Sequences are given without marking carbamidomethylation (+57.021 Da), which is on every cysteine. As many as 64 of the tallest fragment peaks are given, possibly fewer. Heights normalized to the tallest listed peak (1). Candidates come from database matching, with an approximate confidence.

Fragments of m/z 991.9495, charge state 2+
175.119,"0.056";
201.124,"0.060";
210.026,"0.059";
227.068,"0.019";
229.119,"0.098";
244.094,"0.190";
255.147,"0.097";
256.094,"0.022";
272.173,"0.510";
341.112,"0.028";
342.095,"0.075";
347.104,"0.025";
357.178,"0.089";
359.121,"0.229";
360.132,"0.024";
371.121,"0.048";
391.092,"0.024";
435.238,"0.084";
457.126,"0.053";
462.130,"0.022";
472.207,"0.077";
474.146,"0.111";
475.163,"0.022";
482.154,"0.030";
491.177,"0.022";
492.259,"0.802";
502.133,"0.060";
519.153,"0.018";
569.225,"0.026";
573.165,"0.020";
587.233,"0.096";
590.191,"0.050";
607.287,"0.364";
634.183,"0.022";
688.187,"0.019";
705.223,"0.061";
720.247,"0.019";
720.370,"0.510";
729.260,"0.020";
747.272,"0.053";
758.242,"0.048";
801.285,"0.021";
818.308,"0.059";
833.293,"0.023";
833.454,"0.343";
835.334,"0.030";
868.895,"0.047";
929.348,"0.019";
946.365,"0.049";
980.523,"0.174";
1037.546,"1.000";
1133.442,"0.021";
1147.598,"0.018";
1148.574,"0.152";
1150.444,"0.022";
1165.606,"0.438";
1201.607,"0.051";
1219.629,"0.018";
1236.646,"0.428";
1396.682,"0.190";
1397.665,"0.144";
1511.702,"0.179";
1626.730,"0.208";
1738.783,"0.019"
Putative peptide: IDQDDCAQGFILDGYPR, probability 0.99
Molecular formula: C85H127N23O30S
Precursor error: +0.2 ppm
Share of listed intensity explained: 87%
Backbone bonds with an ion: 15 of 16
Neutral mass: 1981.884 Da
Matched peaks:
y1+: 175.119
a2+: 201.124
b2+: 229.119
int. DQ: 244.094
y2-NH3+: 255.147
y2+: 272.173
int. DCA: 347.104
b3+: 357.178
int. DQD: 359.121
int. DDC: 391.092
y3+: 435.238
int. DDCA: 462.130
b4+: 472.207
int. DQDD: 474.146
int. DCAQ: 475.163
y4+: 492.259
int. QDDC: 519.153
b5-H2O+: 569.225
b5+: 587.233
y5+: 607.287
y6+: 720.370
b6-H2O+: 729.260
b6+: 747.272
b7+: 818.308
y7+: 833.454
y15-H2O++: 868.895
b8+: 946.365
y8+: 980.523
y9+: 1037.546
y10-H2O+: 1147.598
y10-NH3+: 1148.574
b10+: 1150.444
y10+: 1165.606
y11+: 1236.646
y12+: 1396.682
y13+: 1511.702
y14+: 1626.730

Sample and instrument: Proteolytic enzyme: trypsin. Instrument used: Q Exactive.